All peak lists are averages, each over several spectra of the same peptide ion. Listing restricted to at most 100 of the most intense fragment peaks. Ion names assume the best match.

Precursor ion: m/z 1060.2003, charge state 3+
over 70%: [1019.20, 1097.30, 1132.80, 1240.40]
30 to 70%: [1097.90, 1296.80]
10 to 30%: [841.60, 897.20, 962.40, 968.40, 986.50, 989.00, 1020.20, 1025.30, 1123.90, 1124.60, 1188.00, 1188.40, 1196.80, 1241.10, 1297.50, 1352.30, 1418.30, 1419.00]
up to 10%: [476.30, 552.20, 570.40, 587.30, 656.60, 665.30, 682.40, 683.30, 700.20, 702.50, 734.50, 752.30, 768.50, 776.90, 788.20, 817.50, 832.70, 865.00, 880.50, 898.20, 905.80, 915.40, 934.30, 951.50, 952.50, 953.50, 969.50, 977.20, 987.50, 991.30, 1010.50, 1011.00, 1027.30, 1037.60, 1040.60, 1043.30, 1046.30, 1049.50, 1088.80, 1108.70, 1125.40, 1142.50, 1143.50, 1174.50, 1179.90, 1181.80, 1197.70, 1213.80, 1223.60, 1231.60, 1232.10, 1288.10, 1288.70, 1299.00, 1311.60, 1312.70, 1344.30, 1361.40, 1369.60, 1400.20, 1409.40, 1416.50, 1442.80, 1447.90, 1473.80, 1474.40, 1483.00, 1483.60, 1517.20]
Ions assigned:
y4: 476.30
y6: 702.50
y7: 817.50
y10: 1174.50
y11: 1311.60
y11^2+: 656.60
y14^2+: 841.60
y16^2+: 962.40
y17^2+: 1019.20
y19^2+: 1097.30
y20^2+: 1132.80
y21^2+: 1196.80
y22^2+: 1240.40
y23^2+: 1296.80
y24^2+: 1361.40
y25^2+: 1418.30
y26^2+: 1483.00
y26^3+: 989.00
b5: 587.30
b8: 915.40
b9: 986.50
b10: 1043.30
b11: 1142.50
b13: 1369.60
b21^2+: 1181.80
b6-H2O: 682.40
b6-NH3: 683.30
b9-H2O: 968.40
b24^2+ or y24-H2O^2+: 1352.30
b9 M+1: 987.50
b11 M+1: 1143.50
y11 M+1: 1312.70
Candidate sequences:
* TLENELSQAGVNLQEQIHQNDDLIESLK, probability 99%
PTMs: none | Elemental formula: C134H220N38O51 | Share of listed intensity explained: 55% | Species: Schizosaccharomyces pombe | Stretches of unproven order: T1-L2, E15-I17, Q19-D21, E25-K28

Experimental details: The sample was prepared from Schizosaccharomyces pombe. Fragmented by CID. Expect fragment mass errors of up to 0.5 m/z.